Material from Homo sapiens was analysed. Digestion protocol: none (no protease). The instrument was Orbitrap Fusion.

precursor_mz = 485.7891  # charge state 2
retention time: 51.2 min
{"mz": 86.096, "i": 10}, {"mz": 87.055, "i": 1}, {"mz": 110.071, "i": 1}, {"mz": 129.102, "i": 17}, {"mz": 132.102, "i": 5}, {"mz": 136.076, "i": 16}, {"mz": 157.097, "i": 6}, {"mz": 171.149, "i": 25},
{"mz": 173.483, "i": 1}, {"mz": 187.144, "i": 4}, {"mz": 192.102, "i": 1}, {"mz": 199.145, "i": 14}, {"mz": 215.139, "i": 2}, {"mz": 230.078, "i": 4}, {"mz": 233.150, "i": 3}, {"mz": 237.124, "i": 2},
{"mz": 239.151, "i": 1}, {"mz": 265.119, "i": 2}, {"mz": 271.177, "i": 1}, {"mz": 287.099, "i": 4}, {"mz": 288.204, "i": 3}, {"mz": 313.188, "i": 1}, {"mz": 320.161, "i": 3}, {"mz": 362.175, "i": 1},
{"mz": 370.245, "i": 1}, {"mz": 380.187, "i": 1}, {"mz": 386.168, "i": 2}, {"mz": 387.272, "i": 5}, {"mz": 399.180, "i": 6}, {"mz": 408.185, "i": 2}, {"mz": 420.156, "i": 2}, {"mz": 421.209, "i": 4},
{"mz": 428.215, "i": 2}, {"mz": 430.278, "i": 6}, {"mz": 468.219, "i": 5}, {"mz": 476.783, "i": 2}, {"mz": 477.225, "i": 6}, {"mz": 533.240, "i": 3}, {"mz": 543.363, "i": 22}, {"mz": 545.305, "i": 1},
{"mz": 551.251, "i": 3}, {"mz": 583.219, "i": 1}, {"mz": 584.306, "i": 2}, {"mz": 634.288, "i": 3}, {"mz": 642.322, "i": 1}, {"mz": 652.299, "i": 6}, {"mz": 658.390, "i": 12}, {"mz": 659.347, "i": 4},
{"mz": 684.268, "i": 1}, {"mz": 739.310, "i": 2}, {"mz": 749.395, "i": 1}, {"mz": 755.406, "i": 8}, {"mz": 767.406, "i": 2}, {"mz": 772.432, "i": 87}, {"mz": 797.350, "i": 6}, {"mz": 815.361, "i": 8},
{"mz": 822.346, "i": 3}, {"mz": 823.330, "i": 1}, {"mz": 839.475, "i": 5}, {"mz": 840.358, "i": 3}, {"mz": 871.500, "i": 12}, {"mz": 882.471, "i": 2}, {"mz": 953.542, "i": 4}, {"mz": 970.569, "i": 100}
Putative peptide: VVNDGVVRL, probability 99%
Mods: none | Explained intensity: 69% | Bond coverage: 7 of 8 | Taxon: Homo sapiens | Neutral mass: 969.564 Da
Assignments:
  86.096 L/I immonium
  87.055 N immonium
  132.102 y1
  171.149 a2
  199.145 b2
  230.078 int. ND
  271.177 y2-NH3
  287.099 int. NDG
  288.204 y2
  313.188 b3
  370.245 y3-NH3
  386.168 int. VNDG
  387.272 y3
  428.215 b4
  476.783 precursor-H2O(2+)
  543.363 y5
  584.306 b6
  658.390 y6
  755.406 y7-NH3
  772.432 y7
  839.475 b8
  871.500 y8
  970.569 precursor
Apparently also in the isolation window: GVYTGNM(+15.99)TL/2 at m/z 486.23, with b2 157.097, y2 233.150, b3 320.161, y3 380.187, b4 421.209, y5 551.251, y6 652.299, b7 739.310, y7 815.361, b8 840.358